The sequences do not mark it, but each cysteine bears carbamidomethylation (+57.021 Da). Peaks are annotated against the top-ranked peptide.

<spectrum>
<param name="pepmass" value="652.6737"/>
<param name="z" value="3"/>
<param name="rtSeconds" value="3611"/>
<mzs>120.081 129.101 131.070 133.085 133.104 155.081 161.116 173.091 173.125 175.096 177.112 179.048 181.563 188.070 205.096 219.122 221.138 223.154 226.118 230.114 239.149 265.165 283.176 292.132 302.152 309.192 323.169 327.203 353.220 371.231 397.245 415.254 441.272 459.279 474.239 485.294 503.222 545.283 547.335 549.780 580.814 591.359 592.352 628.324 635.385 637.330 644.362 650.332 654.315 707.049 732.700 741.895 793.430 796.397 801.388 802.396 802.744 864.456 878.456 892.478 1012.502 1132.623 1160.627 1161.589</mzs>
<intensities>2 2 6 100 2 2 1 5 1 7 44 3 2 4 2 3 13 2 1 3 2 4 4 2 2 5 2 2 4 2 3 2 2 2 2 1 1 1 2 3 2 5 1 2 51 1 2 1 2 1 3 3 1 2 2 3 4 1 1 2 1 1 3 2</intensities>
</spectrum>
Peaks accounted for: 120.081 = imm. F | 155.081 = b2 | 173.091 = y2 | 230.114 = y3 | 474.239 = y5 | 580.814 = b12^2 | 628.324 = b6 | 741.895 = b15^2 | 796.397 = y8 | 892.478 = b18^2 | 1132.623 = a12 | 1160.627 = b12
Matches:
* GPRGPYPPGPLAPPQPFGPG (0.90)
Mods: none; Calculated monoisotopic mass: 1955.0054 Da; Matched intensity: 8%; Backbone bonds with an ion: 6 of 19; Protein match: Submaxillary gland androgen-regulated protein 3B (SMR3B, P02814); Measured neutral mass: 1954.999 Da; Order not shown by the fragments: G1-P2, R3-Y6, P7-A12, P13-Q15, P16-F17, P19-G20

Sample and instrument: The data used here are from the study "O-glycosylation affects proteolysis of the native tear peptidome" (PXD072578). The origin of the sample is Homo sapiens. Endogenous (native) tear fluid peptides were profiled to characterise circulating O-glycopeptides and how O-glycan proximity affects proteolytic cleavage. Tear fluid from two individual donors and one pooled sample was analysed label-free without enzymatic digestion. Digestion protocol: none (no protease). Recorded with HCD fragmentation (instrument: Orbitrap Eclipse).